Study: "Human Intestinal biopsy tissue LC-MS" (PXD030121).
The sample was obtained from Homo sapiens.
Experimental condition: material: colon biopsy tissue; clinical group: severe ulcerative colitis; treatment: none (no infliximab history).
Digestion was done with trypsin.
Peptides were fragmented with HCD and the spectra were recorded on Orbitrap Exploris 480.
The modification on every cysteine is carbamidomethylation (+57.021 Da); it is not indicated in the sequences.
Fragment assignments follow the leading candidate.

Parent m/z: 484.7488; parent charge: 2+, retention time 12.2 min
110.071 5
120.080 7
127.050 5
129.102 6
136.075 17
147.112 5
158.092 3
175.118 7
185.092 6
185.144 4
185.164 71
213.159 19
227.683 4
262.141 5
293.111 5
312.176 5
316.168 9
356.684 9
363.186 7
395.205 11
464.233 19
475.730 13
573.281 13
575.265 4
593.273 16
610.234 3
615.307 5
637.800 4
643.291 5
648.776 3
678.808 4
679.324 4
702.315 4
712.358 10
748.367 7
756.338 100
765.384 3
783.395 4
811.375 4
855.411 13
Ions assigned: 129.102 y1-18, 136.075 immonium Y, 147.112 y1, 185.164 a2, 213.159 b2, 262.141 y2, 293.111 YE internal, 363.186 y3, 464.233 y4, 575.265 y5-18, 593.273 y5, 756.338 y6, 855.411 y7
Leading candidate: LVYETTDK [confident]
Modified residues: none
Elemental formula: C43H69N9O16
Theoretical neutral mass: 967.4862 Da
Precursor error: -3.3 ppm
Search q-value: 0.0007
Source protein: Anterior gradient protein 2 homolog (AGR2, O95994)
Residues: 109-116
Cleavage: one end was not made by the enzyme
Order not fixed by the main ion series: none